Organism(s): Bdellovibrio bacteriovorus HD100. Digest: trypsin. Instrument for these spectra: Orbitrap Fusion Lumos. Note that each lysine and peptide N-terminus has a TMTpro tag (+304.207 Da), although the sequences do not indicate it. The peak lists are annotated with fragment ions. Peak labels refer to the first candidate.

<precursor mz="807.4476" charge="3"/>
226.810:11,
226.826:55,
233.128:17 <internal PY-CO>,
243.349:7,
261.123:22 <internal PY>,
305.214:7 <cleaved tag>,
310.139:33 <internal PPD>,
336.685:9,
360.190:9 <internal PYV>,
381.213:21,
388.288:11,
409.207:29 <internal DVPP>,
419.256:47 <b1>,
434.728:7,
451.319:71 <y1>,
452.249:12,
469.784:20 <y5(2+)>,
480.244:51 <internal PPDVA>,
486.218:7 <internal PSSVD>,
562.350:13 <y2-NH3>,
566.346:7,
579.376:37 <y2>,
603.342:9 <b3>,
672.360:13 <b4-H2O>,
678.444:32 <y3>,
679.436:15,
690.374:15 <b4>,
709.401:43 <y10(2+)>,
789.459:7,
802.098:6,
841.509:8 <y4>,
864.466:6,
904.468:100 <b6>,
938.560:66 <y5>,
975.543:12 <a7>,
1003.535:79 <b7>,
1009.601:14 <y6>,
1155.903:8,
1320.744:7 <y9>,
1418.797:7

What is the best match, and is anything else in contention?
NPSSVDVPPDVAPYVQK, firm, 99%

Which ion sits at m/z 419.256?
m/z 419.256 is due to b1, that is, the first residue (N), charge 1+.

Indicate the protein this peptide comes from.
Phospholipase D family protein (Bd1516, Q6MMV7), residues 41 to 57.

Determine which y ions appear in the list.
y1, y2, y3, y4, y5, y6, y9 and y10.

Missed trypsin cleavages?
None.